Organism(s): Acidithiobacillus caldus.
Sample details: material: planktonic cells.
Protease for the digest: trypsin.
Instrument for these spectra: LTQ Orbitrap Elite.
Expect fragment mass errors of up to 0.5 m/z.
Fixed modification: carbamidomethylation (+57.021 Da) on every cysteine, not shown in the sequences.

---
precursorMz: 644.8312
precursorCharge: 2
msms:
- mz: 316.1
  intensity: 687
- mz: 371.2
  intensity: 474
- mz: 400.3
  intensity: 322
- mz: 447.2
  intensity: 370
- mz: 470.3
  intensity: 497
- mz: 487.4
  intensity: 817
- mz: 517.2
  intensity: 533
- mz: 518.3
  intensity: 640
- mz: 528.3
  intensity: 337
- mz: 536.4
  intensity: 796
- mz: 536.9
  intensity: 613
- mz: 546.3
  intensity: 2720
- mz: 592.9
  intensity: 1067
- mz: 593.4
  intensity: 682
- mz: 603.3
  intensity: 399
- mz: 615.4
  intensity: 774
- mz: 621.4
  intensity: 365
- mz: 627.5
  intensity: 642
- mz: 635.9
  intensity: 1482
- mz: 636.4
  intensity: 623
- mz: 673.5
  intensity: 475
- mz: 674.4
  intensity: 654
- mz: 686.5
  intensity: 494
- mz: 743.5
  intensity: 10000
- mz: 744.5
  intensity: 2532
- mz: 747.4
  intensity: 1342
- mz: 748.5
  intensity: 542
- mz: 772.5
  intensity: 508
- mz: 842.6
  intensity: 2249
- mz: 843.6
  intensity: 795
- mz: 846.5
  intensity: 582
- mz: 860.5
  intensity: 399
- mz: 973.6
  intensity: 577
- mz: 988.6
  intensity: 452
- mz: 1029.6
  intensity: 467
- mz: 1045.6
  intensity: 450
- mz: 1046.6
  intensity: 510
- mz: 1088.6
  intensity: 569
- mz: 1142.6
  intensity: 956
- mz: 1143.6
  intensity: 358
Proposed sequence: AEDMVGAQNLLK
Chance of being right: 99%
Close rivals: none
Chemical formula: C54H93N15O19S; Monoisotopic mass: 1287.6493 Da; Error: -1.1 ppm; Backbone bonds with an ion: 9 of 11; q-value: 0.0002; Measured neutral mass: 1287.648 Da; Order not fixed by the main ion series: A1-E2, N9-L10
Annotation:
* 487.4 = y4
* 615.4 = y5
* 686.5 = y6
* 743.5 = y7
* 842.6 = y8
* 973.6 = y9
* 1088.6 = y10
* 316.1 = b3
* 447.2 = b4
* 546.3 = b5
* 603.3 = b6
* 674.4 = b7
* 1029.6 = b10
* 1142.6 = b11
* 470.3 = y4-NH3
* 528.3 = b5-H2O
* 518.3 = a5
* 635.9 = parent-H2O²⁺
* 744.5 = y7 isotope
* 843.6 = y8 isotope
* 1143.6 = b11 isotope